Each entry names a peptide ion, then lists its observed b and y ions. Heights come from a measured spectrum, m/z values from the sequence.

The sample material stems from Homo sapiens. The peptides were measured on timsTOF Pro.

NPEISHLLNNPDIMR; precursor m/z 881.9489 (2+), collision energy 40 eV
* 306.159 ... 250 y2
* 341.146 ... 348 b3
* 454.230 ... 999 b4
* 541.262 ... 532 b5
* 631.323 ... 554 y5
* 678.321 ... 195 b6
* 745.366 ... 434 y6
* 791.405 ... 815 b7
* 859.409 ... 543 y7
* 904.489 ... 554 b8
* 972.493 ... 206 y8
* 1018.532 ... 467 b9
* 1085.577 ... 228 y9
* 1132.575 ... 413 b10
* 1222.636 ... 727 y10
* 1229.627 ... 130 b11
* 1309.668 ... 532 y11
* 1344.654 ... 217 b12

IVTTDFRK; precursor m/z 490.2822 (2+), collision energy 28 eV
* 303.214 ... 463 y2
* 450.282 ... 798 y3
* 565.309 ... 530 y4
* 666.357 ... 389 y5
* 677.350 ... 422 b6
* 767.405 ... 999 y6
* 833.452 ... 134 b7
* 866.473 ... 892 y7

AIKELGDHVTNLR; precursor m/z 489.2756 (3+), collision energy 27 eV
* 175.119 ... 566 y1
* 278.179 ... 220 b5++
* 370.214 ... 287 y6++
* 402.246 ... 389 y3
* 427.728 ... 345 y7++
* 442.266 ... 257 b4
* 456.238 ... 536 y8++
* 482.267 ... 389 b9++
* 503.294 ... 735 y4
* 512.780 ... 588 y9++
* 555.350 ... 404 b5
* 577.302 ... 933 y10++
* 602.362 ... 287 y5
* 612.372 ... 323 b6
* 641.349 ... 999 y11++
* 727.398 ... 242 b7
* 739.421 ... 338 y6
* 854.448 ... 426 y7
* 911.469 ... 272 y8
* 1024.553 ... 162 y9
* 1153.596 ... 147 y10

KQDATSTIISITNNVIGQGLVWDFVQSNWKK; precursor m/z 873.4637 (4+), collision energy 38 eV
* 275.208 ... 576 y2
* 372.188 ... 413 b3
* 423.222 ... 532 b8++
* 443.225 ... 391 b4
* 445.248 ... 608 y7++
* 479.764 ... 847 b9++
* 523.280 ... 662 b10++
* 544.273 ... 554 b5
* 579.822 ... 239 b11++
* 630.346 ... 869 b12++
* 631.305 ... 337 b6
* 662.362 ... 261 y5
* 732.352 ... 369 b7
* 744.389 ... 934 b14++
* 790.421 ... 652 y6
* 793.923 ... 119 b15++
* 803.922 ... 565 y13++
* 845.436 ... 630 b8
* 867.952 ... 217 y14++
* 889.489 ... 98 y7
* 896.462 ... 554 y15++
* 953.005 ... 988 y16++
* 958.520 ... 999 b9
* 1002.539 ... 825 y17++
* 1036.557 ... 391 y8
* 1045.552 ... 445 b10
* 1059.560 ... 749 y18++
* 1116.582 ... 565 y19++
* 1151.584 ... 217 y9
* 1158.636 ... 271 b11
* 1167.105 ... 956 y20++
* 1223.647 ... 619 y21++
* 1259.684 ... 293 b12
* 1267.164 ... 684 y22++
* 1323.706 ... 901 y23++
* 1337.664 ... 239 y10
* 1436.732 ... 467 y11
* 1487.770 ... 130 b14
* 1608.820 ... 195 b29++

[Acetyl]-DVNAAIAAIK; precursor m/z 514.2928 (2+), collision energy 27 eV
* 260.197 ... 942 y2
* 371.156 ... 434 b3
* 513.230 ... 773 b5
* 515.355 ... 999 y5
* 768.389 ... 189 b8

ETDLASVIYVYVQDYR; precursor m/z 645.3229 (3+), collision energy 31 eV
* 338.182 ... 999 y2
* 530.246 ... 372 b5
* 581.268 ... 765 y4
* 680.336 ... 319 y5
* 843.400 ... 723 y6
* 1105.531 ... 414 y8

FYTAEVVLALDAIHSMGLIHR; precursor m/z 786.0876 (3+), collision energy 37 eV
* 475.753 ... 999 y8++
* 681.869 ... 247 y12++
* 717.388 ... 892 y13++
* 726.408 ... 193 y6
* 773.930 ... 913 y14++
* 813.440 ... 322 y7
* 872.998 ... 118 y16++
* 973.038 ... 655 y18++
* 1134.620 ... 226 y10
* 1249.647 ... 376 y11
* 1546.852 ... 333 y14

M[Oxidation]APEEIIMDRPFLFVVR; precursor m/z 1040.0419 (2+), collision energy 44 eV
* 520.324 ... 999 y4
* 687.302 ... 211 b6
* 800.386 ... 577 b7
* 877.529 ... 557 y7
* 1033.630 ... 999 y8